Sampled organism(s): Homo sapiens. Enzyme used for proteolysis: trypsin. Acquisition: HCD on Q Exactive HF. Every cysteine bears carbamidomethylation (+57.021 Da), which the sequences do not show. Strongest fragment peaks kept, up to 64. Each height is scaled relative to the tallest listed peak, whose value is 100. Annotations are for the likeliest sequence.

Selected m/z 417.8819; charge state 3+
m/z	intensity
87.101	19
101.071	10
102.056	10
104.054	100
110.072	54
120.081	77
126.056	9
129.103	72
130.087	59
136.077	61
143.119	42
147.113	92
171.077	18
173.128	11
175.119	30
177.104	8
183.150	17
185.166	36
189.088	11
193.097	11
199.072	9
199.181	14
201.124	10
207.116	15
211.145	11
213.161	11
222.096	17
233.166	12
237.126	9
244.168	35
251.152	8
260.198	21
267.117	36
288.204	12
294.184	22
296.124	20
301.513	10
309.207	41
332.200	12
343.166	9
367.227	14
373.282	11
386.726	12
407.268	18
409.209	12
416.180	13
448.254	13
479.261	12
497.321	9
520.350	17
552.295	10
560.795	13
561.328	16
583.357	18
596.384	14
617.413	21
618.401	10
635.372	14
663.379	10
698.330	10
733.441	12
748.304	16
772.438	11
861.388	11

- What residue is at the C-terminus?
  It is lysine (K).

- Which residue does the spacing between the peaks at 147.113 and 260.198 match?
  The observed gap, 113.085, agrees with the residue mass of leucine or isoleucine (L/I), 113.084.

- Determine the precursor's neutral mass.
  1250.624 Da, where the mass equals 3 times (m/z − 1.00728).

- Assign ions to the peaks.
  147.11 (y1+ +K), 260.20 (y2+ +L), 373.28 (y3+ +L), 635.37 (y5+ +FD), 772.44 (y6+ +H), 386.73 (y6++), 479.26 (y8++ +AN), 560.80 (y9++ +Y), 129.10 (y1-H2O+), 130.09 (y1-NH3+), 267.12 (a2+), 104.05 (immonium M), 110.07 (immonium H), 120.08 (immonium F), 136.08 (immonium Y)

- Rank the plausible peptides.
  MYANHFDLLK
Confidence: 98%